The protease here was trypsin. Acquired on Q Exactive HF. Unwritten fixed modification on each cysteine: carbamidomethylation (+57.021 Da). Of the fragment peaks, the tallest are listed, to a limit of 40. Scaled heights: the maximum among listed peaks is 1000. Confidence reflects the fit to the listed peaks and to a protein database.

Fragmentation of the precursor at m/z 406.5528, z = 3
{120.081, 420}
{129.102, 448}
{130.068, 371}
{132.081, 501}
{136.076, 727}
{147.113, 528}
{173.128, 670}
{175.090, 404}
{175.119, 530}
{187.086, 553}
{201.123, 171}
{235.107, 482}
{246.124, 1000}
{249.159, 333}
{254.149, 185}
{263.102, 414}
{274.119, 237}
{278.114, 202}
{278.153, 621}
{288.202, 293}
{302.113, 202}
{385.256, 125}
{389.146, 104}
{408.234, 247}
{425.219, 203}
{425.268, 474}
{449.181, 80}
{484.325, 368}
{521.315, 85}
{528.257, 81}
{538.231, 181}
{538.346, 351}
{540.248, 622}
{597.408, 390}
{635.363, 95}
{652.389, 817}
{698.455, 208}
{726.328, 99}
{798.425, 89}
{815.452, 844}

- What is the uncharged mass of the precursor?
  The value is 1216.637 Da, the product of (m/z − 1.00728) and 3.

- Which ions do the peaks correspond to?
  [(175.119, "y1"), (288.202, "y2"), (538.346, "y4"), (652.389, "y5"), (815.452, "y6"), (408.234, "y6++"), (521.315, "y4-NH3"), (635.363, "y5-NH3"), (798.425, "y6-NH3"), (175.090, "a2"), (528.257, "internal YNIH"), (136.076, "Imm-Y")]

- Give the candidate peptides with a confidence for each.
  {"MASLYNIHLR": "almost certain"}

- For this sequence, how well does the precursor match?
  A theoretical m/z of 406.5535 puts the error at -1.7 ppm.

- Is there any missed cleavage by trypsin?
  None.

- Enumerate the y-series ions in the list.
  y1, y2, y4, y5 and y6.